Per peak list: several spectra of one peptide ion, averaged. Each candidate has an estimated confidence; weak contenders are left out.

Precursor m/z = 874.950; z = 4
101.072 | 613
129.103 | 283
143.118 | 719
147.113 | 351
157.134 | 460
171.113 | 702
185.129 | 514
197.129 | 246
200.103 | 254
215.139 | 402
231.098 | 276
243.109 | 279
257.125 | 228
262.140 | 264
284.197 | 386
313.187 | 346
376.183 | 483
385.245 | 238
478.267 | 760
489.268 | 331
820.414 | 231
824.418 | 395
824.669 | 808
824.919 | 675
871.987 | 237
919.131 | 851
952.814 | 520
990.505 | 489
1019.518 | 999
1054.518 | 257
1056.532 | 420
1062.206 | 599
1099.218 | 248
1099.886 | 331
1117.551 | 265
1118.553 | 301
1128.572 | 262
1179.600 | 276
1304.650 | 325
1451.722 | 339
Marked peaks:
immonium Q 101.072
y1-H2O 129.103
y1 147.113
a2 157.134
b2 185.129
int. LT-H2O 197.129
int. AQ 200.103
int. LT 215.139
int. QQ 257.125
y2 262.140
b3 313.187
y3 376.183
y4 489.268
y15 2+ 871.987
y24 3+ 919.131
y25 3+ 952.814
y26 3+ 990.505
y27 3+ 1019.518
y28 3+ 1062.206
y30 3+ 1128.572
First choice: IAQQSLTPGERVEDDDLLREISSDLQVINDK
ID confidence: 90%
Mods: none
Calculated mass: 3495.7693 Da
Intensity explained: 51%
Order not fixed by the main ion series: P8-D16, L17-V27

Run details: Sample: Escherichia coli. Fragmentation: HCD.